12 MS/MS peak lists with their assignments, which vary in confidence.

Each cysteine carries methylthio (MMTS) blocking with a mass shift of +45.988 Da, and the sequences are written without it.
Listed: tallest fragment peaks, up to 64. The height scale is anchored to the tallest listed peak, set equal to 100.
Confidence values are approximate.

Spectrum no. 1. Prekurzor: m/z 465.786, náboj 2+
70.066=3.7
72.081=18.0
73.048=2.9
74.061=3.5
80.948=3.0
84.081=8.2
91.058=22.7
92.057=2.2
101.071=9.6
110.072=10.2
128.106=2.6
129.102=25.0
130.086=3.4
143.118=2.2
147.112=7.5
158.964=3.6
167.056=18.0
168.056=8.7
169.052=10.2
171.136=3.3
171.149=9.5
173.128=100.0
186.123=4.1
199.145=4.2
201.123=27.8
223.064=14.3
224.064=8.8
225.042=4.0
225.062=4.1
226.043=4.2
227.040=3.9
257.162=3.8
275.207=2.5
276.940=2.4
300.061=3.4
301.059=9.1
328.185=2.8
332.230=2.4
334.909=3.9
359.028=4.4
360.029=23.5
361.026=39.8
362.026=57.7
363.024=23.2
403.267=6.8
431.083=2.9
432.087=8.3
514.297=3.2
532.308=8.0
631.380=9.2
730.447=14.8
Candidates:
  TVVVEAGKK [99%]
Formula: C41H75N11O13
From protein: TOX high mobility group box family member 4 (TOX4, O94842)
Organism: Homo sapiens
Residues whose order the peaks leave open: T1-V2
Fragment ions: 72.081 (imm V); 74.061 (a(1)); 84.081 (imm K-NH3); 129.102 (y(1)-H2O); 130.086 (y(1)-NH3); 147.112 (y(1)); 173.128 (a(2)); 201.123 (b(2)); 257.162 (int. AGK); 275.207 (y(2)); 328.185 (int. VVE); 332.230 (y(3)); 403.267 (y(4)); 514.297 (y(5)-H2O); 532.308 (y(5)); 631.380 (y(6)); 730.447 (y(7))

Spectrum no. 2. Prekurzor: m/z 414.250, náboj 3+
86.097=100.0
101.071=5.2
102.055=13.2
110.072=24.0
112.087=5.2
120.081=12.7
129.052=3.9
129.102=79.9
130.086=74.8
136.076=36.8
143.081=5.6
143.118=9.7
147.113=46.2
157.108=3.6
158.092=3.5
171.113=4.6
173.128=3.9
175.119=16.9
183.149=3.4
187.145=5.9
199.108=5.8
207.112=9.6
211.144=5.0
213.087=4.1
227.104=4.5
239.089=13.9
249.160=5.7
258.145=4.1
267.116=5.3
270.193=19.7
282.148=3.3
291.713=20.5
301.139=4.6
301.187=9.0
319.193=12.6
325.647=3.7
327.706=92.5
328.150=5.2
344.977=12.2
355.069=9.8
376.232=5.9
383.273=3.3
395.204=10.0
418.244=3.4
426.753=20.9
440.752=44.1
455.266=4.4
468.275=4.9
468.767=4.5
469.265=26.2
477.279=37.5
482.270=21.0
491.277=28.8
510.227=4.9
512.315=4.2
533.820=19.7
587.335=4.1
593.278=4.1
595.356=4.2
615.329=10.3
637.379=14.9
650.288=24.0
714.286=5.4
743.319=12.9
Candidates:
  RLIRDPETIK [99%]
Formula: C54H97N17O16
From protein: Serine-protein kinase ATM (ATM, Q13315)
Organism: Homo sapiens
Residues whose order the peaks leave open: R1-L2, R4-D5
Fragment ions: 86.097 (imm L/I); 102.055 (imm E); 112.087 (imm R-NH3); 129.102 (y(1)-H2O); 130.086 (y(1)-NH3); 147.113 (y(1)); 199.108 (int. PE-CO); 213.087 (int. DP); 227.104 (int. PE); 270.193 (b(2)); 319.193 (b(5)-NH3^2); 327.706 (b(5)^2); 328.150 (int. PET); 376.232 (b(6)^2); 383.273 (b(3)); 440.752 (b(7)^2); 477.279 (y(8)-H2O^2); 482.270 (b(8)-H2O^2); 491.277 (b(8)^2); 533.820 (y(9)-H2O^2); 587.335 (y(5)); 637.379 (b(5)-NH3)

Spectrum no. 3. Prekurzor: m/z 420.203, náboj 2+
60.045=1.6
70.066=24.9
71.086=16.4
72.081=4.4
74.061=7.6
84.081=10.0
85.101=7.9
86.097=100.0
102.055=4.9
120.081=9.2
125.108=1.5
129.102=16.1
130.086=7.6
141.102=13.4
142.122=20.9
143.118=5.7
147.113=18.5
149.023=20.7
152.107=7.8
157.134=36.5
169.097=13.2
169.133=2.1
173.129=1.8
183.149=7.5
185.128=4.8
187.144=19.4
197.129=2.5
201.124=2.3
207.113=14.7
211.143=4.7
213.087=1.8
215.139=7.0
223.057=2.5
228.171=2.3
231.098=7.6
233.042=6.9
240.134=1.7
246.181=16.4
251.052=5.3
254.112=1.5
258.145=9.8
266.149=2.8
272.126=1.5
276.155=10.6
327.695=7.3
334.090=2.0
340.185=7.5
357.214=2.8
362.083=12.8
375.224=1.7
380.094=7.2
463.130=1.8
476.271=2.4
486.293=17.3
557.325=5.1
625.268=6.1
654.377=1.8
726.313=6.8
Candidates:
  TLCETVK [90%]
Formula: C34H62N8O12S2
From protein: Diacylglycerol kinase eta (DGKH, Q86XP1)
Organism: Homo sapiens
Residues whose order the peaks leave open: T1-L2, E4-T5
Fragment ions: 72.081 (imm V); 74.061 (a(1)); 84.081 (imm K-NH3); 86.097 (imm L/I); 102.055 (imm E); 129.102 (y(1)-H2O); 130.086 (y(1)-NH3); 147.113 (y(1)); 187.144 (a(2)); 197.129 (b(2)-H2O); 215.139 (b(2)); 228.171 (y(2)-H2O); 246.181 (y(2)); 362.083 (int. CET-H2O); 380.094 (int. CET); 476.271 (y(4)); 625.268 (y(5))

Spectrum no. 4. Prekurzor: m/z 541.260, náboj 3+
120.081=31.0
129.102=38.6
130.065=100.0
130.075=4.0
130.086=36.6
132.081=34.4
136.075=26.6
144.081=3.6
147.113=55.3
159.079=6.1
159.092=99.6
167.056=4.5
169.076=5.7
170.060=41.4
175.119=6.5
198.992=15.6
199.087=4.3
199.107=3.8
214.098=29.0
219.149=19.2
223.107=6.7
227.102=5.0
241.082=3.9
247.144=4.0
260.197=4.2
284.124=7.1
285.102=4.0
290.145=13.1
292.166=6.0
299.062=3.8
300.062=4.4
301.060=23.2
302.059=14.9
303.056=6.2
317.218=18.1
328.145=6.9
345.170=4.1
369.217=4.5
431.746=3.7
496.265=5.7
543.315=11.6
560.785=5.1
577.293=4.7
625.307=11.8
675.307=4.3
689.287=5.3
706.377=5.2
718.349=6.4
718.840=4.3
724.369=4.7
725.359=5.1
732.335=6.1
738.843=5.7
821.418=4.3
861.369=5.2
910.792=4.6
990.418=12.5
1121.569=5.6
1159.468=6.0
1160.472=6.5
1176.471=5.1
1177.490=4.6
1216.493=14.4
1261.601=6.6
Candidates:
  WWEEERYPEGIK [99%]
Formula: C76H104N18O22
From protein: DNA topoisomerase 1 (TOP1, P11387)
Organism: Homo sapiens
Residues whose order the peaks leave open: P8-E9
Fragment ions: 129.102 (y(1)-H2O); 130.086 (y(1)-NH3); 136.075 (imm Y); 147.113 (y(1)); 159.092 (imm W); 260.197 (y(2)); 284.124 (int. PEG); 317.218 (y(3)); 345.170 (a(2)); 431.746 (y(7)^2); 496.265 (y(8)^2); 543.315 (y(5)); 560.785 (y(9)^2); 625.307 (y(10)^2); 706.377 (y(6)); 718.349 (y(11)^2)

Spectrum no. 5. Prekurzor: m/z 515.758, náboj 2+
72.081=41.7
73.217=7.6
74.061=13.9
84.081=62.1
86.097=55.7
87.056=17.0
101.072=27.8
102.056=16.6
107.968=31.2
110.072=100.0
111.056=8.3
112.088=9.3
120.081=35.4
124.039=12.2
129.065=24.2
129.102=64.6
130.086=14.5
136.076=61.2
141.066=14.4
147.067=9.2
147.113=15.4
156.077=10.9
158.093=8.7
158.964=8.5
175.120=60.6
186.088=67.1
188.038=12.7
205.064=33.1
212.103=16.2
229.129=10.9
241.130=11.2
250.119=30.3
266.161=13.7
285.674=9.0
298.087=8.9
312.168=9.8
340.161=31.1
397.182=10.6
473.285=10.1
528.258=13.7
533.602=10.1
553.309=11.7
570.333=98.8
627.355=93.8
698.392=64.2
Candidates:
  GAGM[+15.9949]AGPGGLAR [99%]
Formula: C41H71N15O14S
From protein: ETS domain-containing protein Elk-1 (ELK1, P19419)
Organism: Homo sapiens
Residues whose order the peaks leave open: G1-A2, G8-A11
Fragment ions: 86.097 (imm L/I); 101.072 (a(2)); 111.056 (b(2)-H2O); 112.088 (imm R-NH3); 129.065 (b(2)); 158.093 (a(3)); 175.120 (y(1)); 186.088 (b(3)); 205.064 (int. GM[+15.9949]); 212.103 (int. GPG); 229.129 (y(2)-NH3); 285.674 (y(6)^2); 340.161 (b(5)-CH4SO); 397.182 (b(6)-CH4SO); 473.285 (y(5)); 553.309 (y(6)-NH3); 570.333 (y(6)); 627.355 (y(7)); 698.392 (y(8))

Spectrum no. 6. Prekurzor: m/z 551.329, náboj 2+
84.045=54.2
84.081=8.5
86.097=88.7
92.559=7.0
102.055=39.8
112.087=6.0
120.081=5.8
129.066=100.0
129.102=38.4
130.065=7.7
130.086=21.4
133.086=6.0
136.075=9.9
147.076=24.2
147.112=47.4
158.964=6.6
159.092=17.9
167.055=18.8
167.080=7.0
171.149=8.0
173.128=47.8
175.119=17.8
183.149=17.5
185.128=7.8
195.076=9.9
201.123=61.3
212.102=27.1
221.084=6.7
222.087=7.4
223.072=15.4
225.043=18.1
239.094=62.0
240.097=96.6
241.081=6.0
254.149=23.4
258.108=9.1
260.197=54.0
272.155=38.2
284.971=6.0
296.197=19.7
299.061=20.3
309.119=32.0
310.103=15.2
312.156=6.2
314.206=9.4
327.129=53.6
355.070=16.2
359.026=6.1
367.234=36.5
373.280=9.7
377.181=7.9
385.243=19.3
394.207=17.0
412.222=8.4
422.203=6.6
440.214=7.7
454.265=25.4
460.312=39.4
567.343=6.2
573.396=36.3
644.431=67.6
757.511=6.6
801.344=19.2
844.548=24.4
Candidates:
  EQSLALSILK [99%]
Formula: C49H88N12O16
From protein: Serine-protein kinase ATM (ATM, Q13315)
Organism: Homo sapiens
Residues whose order the peaks leave open: E1-Q2
Fragment ions: 84.045 (imm E-H2O); 84.081 (imm K-NH3); 86.097 (imm L/I); 102.055 (a(1)); 129.102 (y(1)-H2O); 130.086 (y(1)-NH3); 147.112 (y(1)); 240.097 (b(2)-H2O); 241.081 (b(2)-NH3); 258.108 (b(2)); 260.197 (y(2)); 314.206 (y(6)-NH3^2); 327.129 (b(3)-H2O); 373.280 (y(3)); 385.243 (int. SLAL); 440.214 (b(4)-H2O); 460.312 (y(4)); 573.396 (y(5)); 644.431 (y(6)); 757.511 (y(7)); 844.548 (y(8))

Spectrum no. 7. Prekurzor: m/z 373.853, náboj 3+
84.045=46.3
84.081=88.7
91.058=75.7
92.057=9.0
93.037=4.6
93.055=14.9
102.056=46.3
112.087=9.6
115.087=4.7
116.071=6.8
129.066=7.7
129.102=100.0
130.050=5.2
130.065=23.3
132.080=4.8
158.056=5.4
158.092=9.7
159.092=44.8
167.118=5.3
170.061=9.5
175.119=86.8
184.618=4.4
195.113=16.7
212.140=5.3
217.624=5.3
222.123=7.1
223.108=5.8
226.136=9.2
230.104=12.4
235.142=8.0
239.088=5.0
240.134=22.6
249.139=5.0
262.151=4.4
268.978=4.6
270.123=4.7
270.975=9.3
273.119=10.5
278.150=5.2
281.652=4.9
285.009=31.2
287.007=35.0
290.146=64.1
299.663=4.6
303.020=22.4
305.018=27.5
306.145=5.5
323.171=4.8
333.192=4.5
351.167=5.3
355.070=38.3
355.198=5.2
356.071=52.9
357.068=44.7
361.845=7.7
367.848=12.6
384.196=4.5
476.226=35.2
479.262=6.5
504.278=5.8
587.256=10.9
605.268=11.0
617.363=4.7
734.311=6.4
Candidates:
  EKKEEWDR [99%]
Formula: C48H74N14O17
From protein: FACT complex subunit SSRP1 (SSRP1, Q08945)
Organism: Homo sapiens
Residues whose order the peaks leave open: E1-K3
Fragment ions: 84.045 (imm E-H2O); 84.081 (imm K-NH3); 102.056 (a(1)); 112.087 (imm R-NH3); 158.092 (y(1)-NH3); 159.092 (imm W); 175.119 (y(1)); 184.618 (b(3)-H2O^2); 230.104 (y(3)-NH3^2); 240.134 (b(2)-H2O); 249.139 (b(4)-H2O^2); 273.119 (y(2)-NH3); 290.146 (y(2)); 367.848 (precursor-H2O^3); 476.226 (y(3)); 587.256 (y(4)-H2O); 605.268 (y(4)); 734.311 (y(5))

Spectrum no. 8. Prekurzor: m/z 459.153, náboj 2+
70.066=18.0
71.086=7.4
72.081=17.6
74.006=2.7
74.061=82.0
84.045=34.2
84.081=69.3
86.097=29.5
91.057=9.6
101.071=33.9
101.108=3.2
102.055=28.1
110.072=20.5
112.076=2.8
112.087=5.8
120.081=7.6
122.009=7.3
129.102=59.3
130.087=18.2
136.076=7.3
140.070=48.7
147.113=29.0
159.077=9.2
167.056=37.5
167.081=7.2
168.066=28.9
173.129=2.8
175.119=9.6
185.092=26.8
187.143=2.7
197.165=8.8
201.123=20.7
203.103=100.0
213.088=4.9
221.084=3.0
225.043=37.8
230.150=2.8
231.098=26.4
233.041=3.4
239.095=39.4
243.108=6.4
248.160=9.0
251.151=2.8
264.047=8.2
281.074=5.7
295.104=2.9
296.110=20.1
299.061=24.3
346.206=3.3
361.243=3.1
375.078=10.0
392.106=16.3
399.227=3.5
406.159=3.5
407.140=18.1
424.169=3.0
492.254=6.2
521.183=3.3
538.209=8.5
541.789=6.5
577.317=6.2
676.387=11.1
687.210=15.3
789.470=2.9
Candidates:
  TECNQCK [99%]
Formula: C32H56N10O13S4
From protein: RNA-binding protein EWS (EWSR1, Q01844)
Organism: Homo sapiens
Residues whose order the peaks leave open: T1-E2
Fragment ions: 74.061 (a(1)); 84.045 (imm E-H2O); 84.081 (imm K-NH3); 101.071 (imm Q); 101.108 (imm K); 102.055 (imm E); 129.102 (y(1)-H2O); 130.087 (y(1)-NH3); 147.113 (y(1)); 203.103 (a(2)); 213.088 (b(2)-H2O); 231.098 (b(2)); 296.110 (y(2)); 392.106 (int. CNQ); 406.159 (y(3)-H2O); 407.140 (y(3)-NH3); 424.169 (y(3)); 521.183 (y(4)-NH3); 538.209 (y(4)); 687.210 (y(5))

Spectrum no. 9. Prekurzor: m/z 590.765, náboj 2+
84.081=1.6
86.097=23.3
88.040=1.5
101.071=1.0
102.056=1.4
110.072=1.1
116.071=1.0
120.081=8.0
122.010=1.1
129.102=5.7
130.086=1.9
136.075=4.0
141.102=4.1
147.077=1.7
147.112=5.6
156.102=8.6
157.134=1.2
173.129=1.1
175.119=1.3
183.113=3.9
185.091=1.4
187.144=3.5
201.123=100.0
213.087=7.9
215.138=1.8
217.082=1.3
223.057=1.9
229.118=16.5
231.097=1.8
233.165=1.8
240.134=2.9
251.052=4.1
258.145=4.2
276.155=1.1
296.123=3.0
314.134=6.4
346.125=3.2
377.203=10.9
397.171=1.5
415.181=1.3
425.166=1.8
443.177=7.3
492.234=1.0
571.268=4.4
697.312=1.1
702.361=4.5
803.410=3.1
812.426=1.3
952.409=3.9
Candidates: unidentified

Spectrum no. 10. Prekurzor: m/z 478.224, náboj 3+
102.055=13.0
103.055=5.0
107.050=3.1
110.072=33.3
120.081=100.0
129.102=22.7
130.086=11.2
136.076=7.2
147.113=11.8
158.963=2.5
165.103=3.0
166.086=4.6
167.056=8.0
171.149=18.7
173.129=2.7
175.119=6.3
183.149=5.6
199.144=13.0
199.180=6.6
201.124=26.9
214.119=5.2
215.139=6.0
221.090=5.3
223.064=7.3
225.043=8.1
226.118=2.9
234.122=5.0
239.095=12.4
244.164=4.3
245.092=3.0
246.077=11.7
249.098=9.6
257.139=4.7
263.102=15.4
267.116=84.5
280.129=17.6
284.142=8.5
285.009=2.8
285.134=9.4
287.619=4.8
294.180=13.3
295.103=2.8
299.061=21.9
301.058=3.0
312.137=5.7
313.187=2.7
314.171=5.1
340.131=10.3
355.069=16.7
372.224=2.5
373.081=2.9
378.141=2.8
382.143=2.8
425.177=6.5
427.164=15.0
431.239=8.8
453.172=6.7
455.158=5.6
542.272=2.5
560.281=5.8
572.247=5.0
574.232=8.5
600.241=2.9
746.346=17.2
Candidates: unassigned

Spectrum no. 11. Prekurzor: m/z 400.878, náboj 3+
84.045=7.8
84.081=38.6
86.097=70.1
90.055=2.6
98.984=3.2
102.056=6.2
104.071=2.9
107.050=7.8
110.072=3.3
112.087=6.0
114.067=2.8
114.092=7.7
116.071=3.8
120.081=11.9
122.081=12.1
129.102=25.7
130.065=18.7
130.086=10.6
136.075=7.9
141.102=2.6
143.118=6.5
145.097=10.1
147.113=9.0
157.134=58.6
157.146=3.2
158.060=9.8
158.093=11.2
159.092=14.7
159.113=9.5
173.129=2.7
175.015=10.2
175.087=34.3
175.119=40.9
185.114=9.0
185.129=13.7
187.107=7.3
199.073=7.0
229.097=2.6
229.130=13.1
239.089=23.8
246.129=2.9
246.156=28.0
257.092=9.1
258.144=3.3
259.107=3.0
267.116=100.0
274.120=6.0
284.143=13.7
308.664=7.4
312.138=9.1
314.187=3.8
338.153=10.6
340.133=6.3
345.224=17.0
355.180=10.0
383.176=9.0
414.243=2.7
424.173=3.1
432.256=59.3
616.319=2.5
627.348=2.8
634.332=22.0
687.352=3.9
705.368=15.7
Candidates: not identified

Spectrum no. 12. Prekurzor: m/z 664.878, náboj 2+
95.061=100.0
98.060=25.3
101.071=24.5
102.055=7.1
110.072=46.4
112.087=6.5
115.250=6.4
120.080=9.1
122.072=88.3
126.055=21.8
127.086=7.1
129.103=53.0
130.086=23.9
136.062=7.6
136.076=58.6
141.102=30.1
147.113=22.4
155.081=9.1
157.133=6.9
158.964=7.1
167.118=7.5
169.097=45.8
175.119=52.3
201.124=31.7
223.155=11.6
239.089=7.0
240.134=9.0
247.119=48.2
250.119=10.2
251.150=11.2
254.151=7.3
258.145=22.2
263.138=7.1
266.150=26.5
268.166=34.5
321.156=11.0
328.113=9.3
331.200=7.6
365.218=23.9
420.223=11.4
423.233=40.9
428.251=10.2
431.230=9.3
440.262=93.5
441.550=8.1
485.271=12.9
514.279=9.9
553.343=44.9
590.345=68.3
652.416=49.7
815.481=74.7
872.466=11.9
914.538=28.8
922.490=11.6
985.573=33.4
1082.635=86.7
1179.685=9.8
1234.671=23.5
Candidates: unassigned

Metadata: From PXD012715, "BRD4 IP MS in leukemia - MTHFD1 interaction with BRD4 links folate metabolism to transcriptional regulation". Material from Homo sapiens was analysed. Conditions of this sample: material: nuclear extract of leukemia cells; treatment: anti-BRD4 pull-down; extract: BRD4 immunopurification, on-bead digest. For digestion, trypsin was used. The measurements used Q Exactive as the mass spectrometer and HCD for fragmentation.